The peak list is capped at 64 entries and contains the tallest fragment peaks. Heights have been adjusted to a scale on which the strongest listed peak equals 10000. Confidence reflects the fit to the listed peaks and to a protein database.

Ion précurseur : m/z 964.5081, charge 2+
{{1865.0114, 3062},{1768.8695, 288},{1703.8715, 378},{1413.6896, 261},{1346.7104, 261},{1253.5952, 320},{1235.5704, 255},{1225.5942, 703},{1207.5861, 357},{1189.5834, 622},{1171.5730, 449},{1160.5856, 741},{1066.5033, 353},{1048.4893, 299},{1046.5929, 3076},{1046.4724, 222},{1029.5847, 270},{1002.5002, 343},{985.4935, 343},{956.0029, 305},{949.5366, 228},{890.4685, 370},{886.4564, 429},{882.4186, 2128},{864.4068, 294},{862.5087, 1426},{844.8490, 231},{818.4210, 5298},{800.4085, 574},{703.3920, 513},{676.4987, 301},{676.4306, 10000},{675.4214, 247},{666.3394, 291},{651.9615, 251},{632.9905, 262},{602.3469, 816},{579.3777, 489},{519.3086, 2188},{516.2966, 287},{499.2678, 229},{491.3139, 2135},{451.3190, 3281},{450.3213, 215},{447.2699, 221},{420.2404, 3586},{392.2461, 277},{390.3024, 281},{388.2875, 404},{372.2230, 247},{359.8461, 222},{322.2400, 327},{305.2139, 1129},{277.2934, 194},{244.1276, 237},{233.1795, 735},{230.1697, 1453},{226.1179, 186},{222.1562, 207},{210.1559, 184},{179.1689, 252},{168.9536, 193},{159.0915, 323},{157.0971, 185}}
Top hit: (tmtpro)-DVM(ox)TDPSWPQK(tmtpro) (confident, 99%)
Molecular formula: C73[13C]14H136N16[15N]4O26S | Theoretical neutral mass: 1927.0006 Da | Error: +0.5 ppm | Bond coverage: 9 of 10 | Source protein: Collagen alpha-1(XV) chain (Col15a1, O35206) | Protein's organism: Mus musculus | Neutral mass: 1927.002 Da
What each peak is:
mz,ion
159.0915,immonium W
226.1179,int(PQ)
305.2139,cleaved tag
392.2461,a1
420.2404,b1
451.3190,y1
491.3139,a2
519.3086,b2
579.3777,y2
602.3469,b3-CH4SO
666.3394,b3
676.4306,y3
703.3920,b4-CH4SO
818.4210,b5-CH4SO
862.5087,y4
864.4068,b5-H2O
882.4186,b5
949.5366,y5
1002.5002,b7-CH4SO
1046.5929,y6
1048.4893,b7-H2O
1066.5033,b7
1413.6896,b10-CH4SO

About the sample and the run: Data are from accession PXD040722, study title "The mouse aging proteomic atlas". The biological source of the sample is Mus musculus. The sample: strain: C57BL/6J; genotype: wild type; mixed in run: ages 6, 15, 24 and 30 months. The digesting enzyme was trypsin. For these measurements the instrument was Orbitrap Fusion Lumos.